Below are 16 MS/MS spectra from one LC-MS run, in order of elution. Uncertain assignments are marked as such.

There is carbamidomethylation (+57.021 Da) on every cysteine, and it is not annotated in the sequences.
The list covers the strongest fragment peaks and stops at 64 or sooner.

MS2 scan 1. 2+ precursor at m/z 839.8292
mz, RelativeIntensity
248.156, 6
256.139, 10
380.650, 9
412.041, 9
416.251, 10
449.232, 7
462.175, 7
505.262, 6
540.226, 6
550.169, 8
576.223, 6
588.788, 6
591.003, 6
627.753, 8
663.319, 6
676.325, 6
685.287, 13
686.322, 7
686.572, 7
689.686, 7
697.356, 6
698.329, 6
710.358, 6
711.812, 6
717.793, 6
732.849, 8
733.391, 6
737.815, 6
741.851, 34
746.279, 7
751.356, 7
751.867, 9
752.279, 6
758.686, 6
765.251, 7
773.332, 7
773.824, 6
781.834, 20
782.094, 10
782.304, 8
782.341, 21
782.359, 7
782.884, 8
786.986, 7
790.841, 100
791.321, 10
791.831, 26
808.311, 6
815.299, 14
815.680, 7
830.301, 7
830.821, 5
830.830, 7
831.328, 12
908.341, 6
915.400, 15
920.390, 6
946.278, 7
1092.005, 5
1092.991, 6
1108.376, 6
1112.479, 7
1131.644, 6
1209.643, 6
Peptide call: ASSHS(ph)S(ph)QTQGGGSVTK (0.20); else ASSHS(ph)SQT(ph)QGGGSVTK (0.15); else ASS(ph)HSS(ph)QTQGGGSVTK (0.15); else ASS(ph)HSSQT(ph)QGGGSVTK (0.10)
The doubt is over which residue is modified.
Peak identities (top candidate):
248.156,y2
416.251,y4-H2O
550.169,b5
711.812,y14-H3PO4++
717.793,b15-H3PO4++
733.391,y8
752.279,y14-NH3++
790.841,precursor-H3PO4++
830.821,precursor-H2O++
831.328,precursor-NH3++
946.278,b8
1112.479,y11-NH3

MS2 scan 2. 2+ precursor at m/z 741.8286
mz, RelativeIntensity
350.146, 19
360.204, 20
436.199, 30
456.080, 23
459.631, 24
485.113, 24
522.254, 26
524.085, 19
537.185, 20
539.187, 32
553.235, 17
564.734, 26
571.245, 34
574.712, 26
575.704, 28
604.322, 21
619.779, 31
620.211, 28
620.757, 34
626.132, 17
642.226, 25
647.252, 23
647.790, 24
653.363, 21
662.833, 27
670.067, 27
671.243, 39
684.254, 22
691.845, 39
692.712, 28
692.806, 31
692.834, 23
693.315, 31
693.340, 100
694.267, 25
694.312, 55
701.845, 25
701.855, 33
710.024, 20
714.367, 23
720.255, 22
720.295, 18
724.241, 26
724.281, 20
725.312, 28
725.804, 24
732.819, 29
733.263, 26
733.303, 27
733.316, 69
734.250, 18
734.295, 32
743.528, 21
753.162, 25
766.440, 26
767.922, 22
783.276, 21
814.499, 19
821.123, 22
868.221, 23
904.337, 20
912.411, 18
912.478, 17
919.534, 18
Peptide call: GQQQEPGRYPS(ph)R (0.55); else GQQQEPGRY(ph)PSR (0.05)
The doubt is over which residue is modified.
Peak identities (top candidate):
553.235,b5-H2O
571.245,b5
692.834,precursor-H3PO4++
725.312,b7
732.819,precursor-H2O++
733.316,precursor-NH3++
912.411,y7

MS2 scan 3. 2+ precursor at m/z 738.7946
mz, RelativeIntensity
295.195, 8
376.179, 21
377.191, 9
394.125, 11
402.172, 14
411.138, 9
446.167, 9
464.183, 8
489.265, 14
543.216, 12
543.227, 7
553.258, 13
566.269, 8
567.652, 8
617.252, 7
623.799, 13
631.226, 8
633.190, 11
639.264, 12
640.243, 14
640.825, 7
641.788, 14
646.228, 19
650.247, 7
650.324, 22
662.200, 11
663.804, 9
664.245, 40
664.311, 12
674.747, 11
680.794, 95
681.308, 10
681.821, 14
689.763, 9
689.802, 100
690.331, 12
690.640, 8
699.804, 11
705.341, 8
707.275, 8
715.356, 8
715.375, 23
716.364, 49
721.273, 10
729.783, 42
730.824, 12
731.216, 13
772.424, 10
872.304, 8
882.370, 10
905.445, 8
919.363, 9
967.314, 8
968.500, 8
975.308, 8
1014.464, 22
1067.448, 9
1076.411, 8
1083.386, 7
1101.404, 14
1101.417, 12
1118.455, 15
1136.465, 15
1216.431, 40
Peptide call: S(ph)RSTTAHS(ph)WQR (0.65); else SRS(ph)TTAHS(ph)WQR (0.15)
The doubt is over which residue is modified.
Peak identities (top candidate):
411.138,b3
489.265,y3
689.802,precursor-H3PO4++
729.783,precursor-H2O++
1076.411,b9-H3PO4
1136.465,y9-NH3

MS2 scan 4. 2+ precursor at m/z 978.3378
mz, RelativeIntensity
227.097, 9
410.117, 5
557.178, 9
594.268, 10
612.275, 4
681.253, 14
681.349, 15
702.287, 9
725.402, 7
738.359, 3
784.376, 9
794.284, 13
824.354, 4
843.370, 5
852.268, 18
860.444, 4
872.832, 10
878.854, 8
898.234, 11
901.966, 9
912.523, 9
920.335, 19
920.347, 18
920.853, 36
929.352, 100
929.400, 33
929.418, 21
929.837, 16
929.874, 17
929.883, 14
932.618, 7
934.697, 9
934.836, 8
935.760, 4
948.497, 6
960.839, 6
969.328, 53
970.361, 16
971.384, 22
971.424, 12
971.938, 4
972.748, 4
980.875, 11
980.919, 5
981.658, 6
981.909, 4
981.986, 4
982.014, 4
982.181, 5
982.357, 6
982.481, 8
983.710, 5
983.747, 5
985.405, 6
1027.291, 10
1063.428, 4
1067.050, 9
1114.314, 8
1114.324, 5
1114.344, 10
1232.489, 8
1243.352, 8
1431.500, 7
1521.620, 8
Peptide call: GGHSSVSTESESSS(ph)FHS(ph)S (0.40); else GGHSSVSTESES(ph)SSFHS(ph)S (0.25); else GGHSSVSTESESS(ph)SFHS(ph)S (0.15)
The doubt is over which residue is modified.
Peak identities (top candidate):
557.178,y4
594.268,b7-H2O
612.275,b7
824.354,b9-H2O
898.234,y7
929.352,precursor-H3PO4++
929.400,b10
969.328,precursor-H2O++
1027.291,y8
1114.314,y9
1232.489,b13
1243.352,y10

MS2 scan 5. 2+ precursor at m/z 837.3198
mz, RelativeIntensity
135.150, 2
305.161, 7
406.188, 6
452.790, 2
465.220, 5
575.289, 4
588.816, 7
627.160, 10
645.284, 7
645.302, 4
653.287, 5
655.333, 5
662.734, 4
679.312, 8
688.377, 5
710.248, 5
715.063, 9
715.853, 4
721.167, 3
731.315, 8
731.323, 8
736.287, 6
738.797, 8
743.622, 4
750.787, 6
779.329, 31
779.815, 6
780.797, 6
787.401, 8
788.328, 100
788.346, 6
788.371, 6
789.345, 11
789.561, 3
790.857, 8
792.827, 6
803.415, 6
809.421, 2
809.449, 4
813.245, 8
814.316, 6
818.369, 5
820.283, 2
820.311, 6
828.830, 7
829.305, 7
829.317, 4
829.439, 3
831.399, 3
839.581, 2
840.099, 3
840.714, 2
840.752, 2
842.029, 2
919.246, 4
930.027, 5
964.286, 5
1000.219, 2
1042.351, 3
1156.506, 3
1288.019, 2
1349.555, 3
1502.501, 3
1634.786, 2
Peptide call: DSS(ph)QEEDDIRDER (0.80); else DS(ph)SQEEDDIRDER (0.15)
The doubt is over which residue is modified.
Peak identities (top candidate):
575.289,y4
627.160,b5
688.377,y5
736.287,y11++
779.815,y12++
788.328,precursor-H3PO4++
803.415,y6

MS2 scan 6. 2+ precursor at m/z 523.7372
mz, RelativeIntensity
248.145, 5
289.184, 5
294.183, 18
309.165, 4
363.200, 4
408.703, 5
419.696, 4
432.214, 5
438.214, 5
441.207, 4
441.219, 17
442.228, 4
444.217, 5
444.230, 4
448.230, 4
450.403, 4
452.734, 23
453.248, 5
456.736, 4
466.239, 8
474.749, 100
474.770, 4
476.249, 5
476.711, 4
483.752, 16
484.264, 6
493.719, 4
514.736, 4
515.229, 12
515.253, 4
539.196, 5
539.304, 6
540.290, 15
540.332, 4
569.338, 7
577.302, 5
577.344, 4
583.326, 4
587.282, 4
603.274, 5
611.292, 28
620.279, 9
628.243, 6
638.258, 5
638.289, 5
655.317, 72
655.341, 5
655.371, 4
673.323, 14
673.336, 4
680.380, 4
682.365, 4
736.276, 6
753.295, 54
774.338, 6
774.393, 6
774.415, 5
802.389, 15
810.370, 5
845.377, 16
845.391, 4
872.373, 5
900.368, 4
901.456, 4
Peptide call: NRTS(ph)VDFK (0.80); else NRT(ph)SVDFK (0.15)
The doubt is over which residue is modified.
Peak identities (top candidate):
294.183,y2
441.219,b4-H3PO4
474.749,precursor-H3PO4++
514.736,precursor-H2O++
515.229,precursor-NH3++
539.196,b4
540.290,b5-H3PO4
577.302,y5-H3PO4
638.258,b5
655.317,b6-H3PO4
736.276,b6-NH3
753.295,b6
802.389,b7-H3PO4
872.373,a7
900.368,b7

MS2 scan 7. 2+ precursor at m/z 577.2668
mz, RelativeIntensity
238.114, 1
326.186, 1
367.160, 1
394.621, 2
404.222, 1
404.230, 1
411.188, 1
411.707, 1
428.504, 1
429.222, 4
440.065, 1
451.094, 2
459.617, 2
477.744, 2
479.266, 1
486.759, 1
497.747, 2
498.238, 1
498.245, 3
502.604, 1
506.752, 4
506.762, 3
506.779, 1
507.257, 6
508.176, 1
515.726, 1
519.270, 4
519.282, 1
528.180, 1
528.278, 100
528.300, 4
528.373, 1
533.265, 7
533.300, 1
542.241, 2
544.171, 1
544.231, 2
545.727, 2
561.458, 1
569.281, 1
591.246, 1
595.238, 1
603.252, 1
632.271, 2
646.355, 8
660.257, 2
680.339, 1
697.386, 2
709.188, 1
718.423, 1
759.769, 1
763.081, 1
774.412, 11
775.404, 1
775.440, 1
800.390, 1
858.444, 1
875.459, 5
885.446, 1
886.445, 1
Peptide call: T(ph)PTQLEGATR (0.99)
Precursor error: +1.2 ppm | Bond coverage: 6 of 9
Peak identities:
404.222,y4
429.222,y8-H2O++
486.759,y9++
508.176,b4
528.278,precursor-H3PO4++
533.265,y5
603.252,b5-H2O
646.355,y6
774.412,y7
858.444,y8-NH3
875.459,y8

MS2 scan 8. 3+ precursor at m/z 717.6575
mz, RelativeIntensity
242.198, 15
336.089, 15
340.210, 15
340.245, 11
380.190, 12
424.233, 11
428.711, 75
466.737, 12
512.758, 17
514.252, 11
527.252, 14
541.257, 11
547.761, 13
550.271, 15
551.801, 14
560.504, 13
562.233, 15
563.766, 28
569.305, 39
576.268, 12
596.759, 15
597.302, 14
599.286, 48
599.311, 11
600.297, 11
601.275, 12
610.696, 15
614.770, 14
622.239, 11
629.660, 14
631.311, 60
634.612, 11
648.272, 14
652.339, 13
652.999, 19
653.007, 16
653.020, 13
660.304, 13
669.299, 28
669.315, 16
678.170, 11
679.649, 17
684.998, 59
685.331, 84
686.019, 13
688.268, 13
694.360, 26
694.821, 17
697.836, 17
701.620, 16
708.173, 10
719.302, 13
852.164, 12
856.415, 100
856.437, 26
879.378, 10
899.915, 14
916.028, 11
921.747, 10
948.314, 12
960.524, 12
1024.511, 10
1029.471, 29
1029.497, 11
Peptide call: AMGKAYHPGCFTCVVCHR (0.60)
Peak identities:
380.190,b7++
428.711,b8++
648.272,y10++
856.415,b8

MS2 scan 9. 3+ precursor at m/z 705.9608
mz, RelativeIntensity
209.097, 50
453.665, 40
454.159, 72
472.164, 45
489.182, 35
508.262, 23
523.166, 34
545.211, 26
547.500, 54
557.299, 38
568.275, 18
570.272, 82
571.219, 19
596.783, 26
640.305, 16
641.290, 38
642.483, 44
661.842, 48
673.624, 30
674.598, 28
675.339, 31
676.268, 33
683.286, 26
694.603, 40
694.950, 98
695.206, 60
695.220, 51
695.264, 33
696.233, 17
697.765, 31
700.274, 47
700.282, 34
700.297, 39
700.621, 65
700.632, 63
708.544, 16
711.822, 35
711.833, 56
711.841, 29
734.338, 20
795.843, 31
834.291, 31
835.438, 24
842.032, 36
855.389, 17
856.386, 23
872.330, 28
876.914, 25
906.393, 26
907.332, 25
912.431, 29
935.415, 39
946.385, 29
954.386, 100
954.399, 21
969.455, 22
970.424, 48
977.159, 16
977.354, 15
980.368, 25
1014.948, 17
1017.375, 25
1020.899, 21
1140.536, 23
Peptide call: AHAY(ph)GDPNAGLNSQLHY(ph)K (0.85); else AHAY(ph)GDPNAGLNS(ph)QLHYK (0.05)
The doubt is over which residue is modified.
Precursor error: -0.3 ppm | Bond coverage: 6 of 17
Peak identities (top candidate):
453.665,b8++
489.182,b9++
523.166,b4
570.272,y9++
596.783,y10-H2O++
695.220,b6
700.282,precursor-NH3+++
700.621,precursor-NH3+++ M+1
855.389,y6
954.386,y16++
977.354,b9

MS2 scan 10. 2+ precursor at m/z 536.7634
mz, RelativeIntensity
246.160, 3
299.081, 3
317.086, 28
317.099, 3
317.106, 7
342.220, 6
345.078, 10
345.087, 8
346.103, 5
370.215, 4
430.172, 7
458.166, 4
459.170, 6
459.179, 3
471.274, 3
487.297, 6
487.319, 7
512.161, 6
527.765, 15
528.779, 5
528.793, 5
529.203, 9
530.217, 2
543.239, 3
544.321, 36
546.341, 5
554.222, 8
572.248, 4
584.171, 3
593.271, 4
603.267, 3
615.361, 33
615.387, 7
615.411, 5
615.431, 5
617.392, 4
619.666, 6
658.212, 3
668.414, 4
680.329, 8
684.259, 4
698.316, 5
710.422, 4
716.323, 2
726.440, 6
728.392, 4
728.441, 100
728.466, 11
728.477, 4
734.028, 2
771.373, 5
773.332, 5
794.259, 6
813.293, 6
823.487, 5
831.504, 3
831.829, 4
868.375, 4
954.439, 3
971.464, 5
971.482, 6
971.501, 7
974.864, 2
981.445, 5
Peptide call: TY(ph)LAGQIAR (0.99)
Precursor error: +0.8 ppm | Bond coverage: 6 of 8
Peak identities:
246.160,y2
317.086,a2
342.220,y3-NH3
345.087,b2
430.172,a3
458.166,b3
487.297,y4
527.765,precursor-H2O++
529.203,b4
544.321,y5
615.361,y6
728.441,y7
954.439,y8-NH3
971.464,y8

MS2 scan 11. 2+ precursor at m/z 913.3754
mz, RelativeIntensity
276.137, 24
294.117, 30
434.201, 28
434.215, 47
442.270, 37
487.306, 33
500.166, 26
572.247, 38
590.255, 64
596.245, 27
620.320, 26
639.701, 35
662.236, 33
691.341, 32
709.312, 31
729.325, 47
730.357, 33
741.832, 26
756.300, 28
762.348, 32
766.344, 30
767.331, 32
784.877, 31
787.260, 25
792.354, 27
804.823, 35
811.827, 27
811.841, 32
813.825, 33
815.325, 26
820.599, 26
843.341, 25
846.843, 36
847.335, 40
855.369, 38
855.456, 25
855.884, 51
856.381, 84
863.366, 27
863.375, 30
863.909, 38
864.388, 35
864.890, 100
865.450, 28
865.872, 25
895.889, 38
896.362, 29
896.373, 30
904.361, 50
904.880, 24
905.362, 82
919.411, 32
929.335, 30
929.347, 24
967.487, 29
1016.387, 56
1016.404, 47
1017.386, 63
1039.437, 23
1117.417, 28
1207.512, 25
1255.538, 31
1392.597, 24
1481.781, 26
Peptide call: AAGFSSSTTSTS(ph)WEGNR (0.75); else AAGFSSSTTST(ph)SWEGNR (0.15)
The doubt is over which residue is modified.
Peak identities (top candidate):
434.201,b5
590.255,b7-H2O
709.312,b8
792.354,b9-H2O
804.823,y14-H2O++
813.825,y14++
864.388,precursor-H3PO4++
904.361,precursor-H2O++
929.347,y7
1016.387,y8
1017.386,y8 M+1
1117.417,y9
1207.512,y11-H3PO4

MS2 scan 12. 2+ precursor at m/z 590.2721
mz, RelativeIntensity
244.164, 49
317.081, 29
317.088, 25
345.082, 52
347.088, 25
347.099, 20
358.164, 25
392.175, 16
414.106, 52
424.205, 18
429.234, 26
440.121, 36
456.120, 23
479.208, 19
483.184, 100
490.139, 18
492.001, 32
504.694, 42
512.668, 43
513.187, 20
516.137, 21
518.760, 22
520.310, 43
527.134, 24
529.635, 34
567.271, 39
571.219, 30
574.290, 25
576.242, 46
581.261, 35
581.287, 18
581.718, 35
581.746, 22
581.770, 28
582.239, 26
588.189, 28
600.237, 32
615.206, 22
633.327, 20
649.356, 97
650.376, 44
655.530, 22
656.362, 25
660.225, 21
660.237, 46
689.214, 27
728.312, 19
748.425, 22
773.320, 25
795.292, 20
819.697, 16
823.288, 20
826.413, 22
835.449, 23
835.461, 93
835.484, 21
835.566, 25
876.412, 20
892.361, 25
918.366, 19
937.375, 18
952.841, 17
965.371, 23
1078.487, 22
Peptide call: TY(ph)SVEYLPK (0.99)
Precursor error: +3.0 ppm | Bond coverage: 7 of 8
Peak identities:
244.164,y2
317.088,a2
345.082,b2
414.106,b3-H2O
520.310,y4
581.261,precursor-H2O++
581.746,precursor-NH3++
649.356,y5
660.225,b5
748.425,y6
795.292,a6
823.288,b6
835.461,y7
918.366,b7-H2O
1078.487,y8

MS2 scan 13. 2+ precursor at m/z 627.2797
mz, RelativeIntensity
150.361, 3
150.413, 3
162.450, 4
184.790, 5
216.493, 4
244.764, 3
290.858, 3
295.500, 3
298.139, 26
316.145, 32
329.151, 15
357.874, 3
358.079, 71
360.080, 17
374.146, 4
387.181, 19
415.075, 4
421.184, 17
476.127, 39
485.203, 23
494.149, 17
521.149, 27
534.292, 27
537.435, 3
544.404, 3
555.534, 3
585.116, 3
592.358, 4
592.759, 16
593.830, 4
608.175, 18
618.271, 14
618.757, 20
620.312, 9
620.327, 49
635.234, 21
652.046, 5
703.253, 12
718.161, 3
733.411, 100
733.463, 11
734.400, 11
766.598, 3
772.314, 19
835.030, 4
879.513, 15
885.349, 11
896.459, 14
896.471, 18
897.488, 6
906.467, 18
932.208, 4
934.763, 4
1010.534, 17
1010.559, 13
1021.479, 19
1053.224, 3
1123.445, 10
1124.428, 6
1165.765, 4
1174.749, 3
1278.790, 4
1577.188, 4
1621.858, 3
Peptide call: Y(ph)NYLSLDSAK (0.90)
Precursor error: +5.7 ppm | Bond coverage: 4 of 9
Peak identities:
358.079,b2
521.149,b3
618.271,precursor-H2O++
618.757,precursor-NH3++
620.327,y6
703.253,b5-H2O
733.411,y7
896.471,y8
1010.534,y9

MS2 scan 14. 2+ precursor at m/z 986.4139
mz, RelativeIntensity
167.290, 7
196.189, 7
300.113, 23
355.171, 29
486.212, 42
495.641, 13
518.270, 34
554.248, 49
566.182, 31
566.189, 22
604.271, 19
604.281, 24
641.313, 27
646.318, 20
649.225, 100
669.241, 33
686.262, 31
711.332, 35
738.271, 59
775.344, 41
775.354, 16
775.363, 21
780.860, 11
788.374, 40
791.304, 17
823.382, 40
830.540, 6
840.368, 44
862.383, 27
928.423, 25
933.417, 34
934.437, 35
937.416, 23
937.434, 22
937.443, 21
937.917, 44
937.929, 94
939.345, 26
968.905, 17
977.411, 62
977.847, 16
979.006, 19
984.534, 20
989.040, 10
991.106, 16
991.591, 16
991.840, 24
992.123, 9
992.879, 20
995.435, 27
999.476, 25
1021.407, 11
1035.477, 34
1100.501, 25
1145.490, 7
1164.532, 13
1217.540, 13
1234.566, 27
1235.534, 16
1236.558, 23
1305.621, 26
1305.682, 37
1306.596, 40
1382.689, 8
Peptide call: TES(ph)PATAAETASEELDNR (0.50); else T(ph)ESPATAAETASEELDNR (0.40)
The doubt is over which residue is modified.
Peak identities (top candidate):
566.182,b5
646.318,y5
649.225,b6-H2O
711.332,b8-H3PO4
738.271,b7
775.354,y6
791.304,b8-H2O
840.368,b9-H3PO4
862.383,y7
933.417,y8
937.416,precursor-H3PO4++
937.917,precursor-H3PO4++ M+1
977.411,precursor-H2O++
1021.407,b10-H2O
1145.490,y10-H2O
1217.540,y11-NH3
1234.566,y11

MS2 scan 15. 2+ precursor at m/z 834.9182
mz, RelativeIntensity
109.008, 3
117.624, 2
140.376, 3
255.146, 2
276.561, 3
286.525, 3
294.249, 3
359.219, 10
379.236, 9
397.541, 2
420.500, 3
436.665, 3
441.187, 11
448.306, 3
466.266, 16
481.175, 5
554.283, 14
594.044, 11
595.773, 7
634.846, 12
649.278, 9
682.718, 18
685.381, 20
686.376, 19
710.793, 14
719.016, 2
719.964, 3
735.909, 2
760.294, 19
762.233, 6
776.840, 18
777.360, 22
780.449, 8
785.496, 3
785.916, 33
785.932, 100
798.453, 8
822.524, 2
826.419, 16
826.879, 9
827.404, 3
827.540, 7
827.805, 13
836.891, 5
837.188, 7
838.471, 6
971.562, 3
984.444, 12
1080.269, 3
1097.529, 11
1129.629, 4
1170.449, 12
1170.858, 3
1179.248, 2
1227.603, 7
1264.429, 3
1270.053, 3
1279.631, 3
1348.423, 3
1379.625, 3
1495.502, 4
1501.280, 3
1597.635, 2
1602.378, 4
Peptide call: IDTIEIITDRQS(ph)GK (0.50); else IDTIEIIT(ph)DRQSGK (0.05)
The doubt is over which residue is modified.
Peak identities (top candidate):
481.175,y4-H2O
554.283,b5-H2O
685.381,b6
780.449,b7-H2O
785.932,precursor-H3PO4++
798.453,b7
984.444,y8
1097.529,y9

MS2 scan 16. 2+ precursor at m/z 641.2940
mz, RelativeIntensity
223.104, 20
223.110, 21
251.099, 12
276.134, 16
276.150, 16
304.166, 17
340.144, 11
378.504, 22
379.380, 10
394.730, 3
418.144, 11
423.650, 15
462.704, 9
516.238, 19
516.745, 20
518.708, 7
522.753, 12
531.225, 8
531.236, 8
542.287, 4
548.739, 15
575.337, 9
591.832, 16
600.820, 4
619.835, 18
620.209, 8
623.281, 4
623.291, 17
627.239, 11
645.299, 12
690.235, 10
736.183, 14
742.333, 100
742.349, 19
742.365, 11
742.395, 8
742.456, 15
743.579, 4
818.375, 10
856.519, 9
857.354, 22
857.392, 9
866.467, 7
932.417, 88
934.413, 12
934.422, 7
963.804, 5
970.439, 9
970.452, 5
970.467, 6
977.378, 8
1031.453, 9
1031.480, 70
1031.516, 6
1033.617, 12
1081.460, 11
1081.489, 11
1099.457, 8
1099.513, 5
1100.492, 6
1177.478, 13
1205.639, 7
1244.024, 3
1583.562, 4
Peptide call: SYVNY(ph)VLSEK (0.98)
Precursor error: +3.5 ppm | Bond coverage: 5 of 9
Peak identities:
223.110,a2
251.099,b2
276.150,y2
516.238,y8++
575.337,y5
620.209,YVNY(ph) internal
818.375,y6
932.417,y7
1031.480,y8

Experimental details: Species sampled: Homo sapiens. Sample conditions: strain: HEK293T; material: cell lysate; extract: TiO2 phosphopeptide enrichment. Digestion was done with trypsin.